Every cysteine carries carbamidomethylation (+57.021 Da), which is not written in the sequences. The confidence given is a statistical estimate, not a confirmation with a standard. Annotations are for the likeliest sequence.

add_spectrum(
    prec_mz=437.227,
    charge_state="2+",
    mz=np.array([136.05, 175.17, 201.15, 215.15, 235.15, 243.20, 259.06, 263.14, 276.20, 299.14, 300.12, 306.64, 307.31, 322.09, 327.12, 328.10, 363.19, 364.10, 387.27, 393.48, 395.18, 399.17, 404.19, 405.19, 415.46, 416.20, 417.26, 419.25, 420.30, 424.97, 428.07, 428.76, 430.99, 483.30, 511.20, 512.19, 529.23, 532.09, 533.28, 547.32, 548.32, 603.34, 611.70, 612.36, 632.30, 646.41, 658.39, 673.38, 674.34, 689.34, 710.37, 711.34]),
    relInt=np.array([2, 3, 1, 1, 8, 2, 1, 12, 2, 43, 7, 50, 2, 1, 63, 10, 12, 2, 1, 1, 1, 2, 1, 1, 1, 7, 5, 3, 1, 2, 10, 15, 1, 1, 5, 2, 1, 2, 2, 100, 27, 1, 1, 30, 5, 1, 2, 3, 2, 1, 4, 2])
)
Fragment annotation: y1 +R at 175.17 | y3 +ST at 363.19 | y5 +LA at 547.32 | y6 +Y at 710.37 | b2 +YY at 327.12 | b4 +LA at 511.20 | y4-18 at 416.20 | a2 at 299.14 | parent-18(2+) at 428.07 | y3 M+1 at 364.10 | b4 M+1 at 512.19 | y5 M+1 at 548.32 | y6 M+1 at 711.34
Best candidate: YYLASTR - fairly confident, 95%
Molecular formula: C40H60N10O12
Calculated monoisotopic mass: 872.4392 Da
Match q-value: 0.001
Neutral mass: 872.439 Da
Order not fixed by the main ion series: L3-A4, S5-T6

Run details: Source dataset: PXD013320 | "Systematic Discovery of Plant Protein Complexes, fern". Sample: Ceratopteris richardii. Recorded for this sample: run type: fraction series; material: frond extract; extract: native extract, size exclusion chromatography. The protease here was trypsin. The spectra were recorded on Orbitrap Fusion. Fragments were measured at unit resolution, so match them within 0.5 m/z.